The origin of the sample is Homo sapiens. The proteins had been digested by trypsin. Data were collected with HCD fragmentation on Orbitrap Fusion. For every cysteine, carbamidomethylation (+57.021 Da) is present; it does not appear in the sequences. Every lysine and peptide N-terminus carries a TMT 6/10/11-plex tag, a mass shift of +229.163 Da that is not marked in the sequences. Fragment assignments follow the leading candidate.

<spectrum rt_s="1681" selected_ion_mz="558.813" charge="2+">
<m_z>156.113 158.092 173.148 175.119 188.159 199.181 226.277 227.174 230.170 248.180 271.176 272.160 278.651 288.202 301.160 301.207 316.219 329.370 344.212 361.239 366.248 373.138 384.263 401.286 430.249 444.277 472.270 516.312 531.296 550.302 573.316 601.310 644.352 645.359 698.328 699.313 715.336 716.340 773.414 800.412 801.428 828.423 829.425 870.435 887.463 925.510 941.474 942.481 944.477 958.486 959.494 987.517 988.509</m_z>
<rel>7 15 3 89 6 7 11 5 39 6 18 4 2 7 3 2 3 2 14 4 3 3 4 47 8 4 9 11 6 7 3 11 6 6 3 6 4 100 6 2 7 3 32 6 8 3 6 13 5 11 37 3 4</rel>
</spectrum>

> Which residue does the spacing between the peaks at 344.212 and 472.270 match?
Taking the difference yields 128.058, in agreement with glutamine (Q), residue mass 128.059.

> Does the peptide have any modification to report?
None to report.

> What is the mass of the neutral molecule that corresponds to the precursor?
The calculation (m/z − 1.00728) × 2 returns 1115.611 Da.

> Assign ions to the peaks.
y1+ +R (175.119), y2+ +L (288.202), y3+ +L (401.286), y4+ +D (516.312), y5+ +E (645.359), y6+ +Q (773.414), b1+ +N (344.212), b2+ +Q (472.270), b3+ +E (601.310), b4+ +D (716.340), b5+ +L (829.425), y1-NH3+ (158.092), y2-NH3+ (271.176), y3-NH3+ (384.263), b4-H2O+ (698.328), b4-NH3+ (699.313), a1+ (316.219), a2+ (444.277), a3+ (573.316), a5+ (801.428), p-NH3++ (550.302), internal-LL-CO (199.181), internal-LL (227.174), cleaved tag (230.170)

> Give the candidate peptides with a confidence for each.
NQEDLLR
Assignment confidence: 99%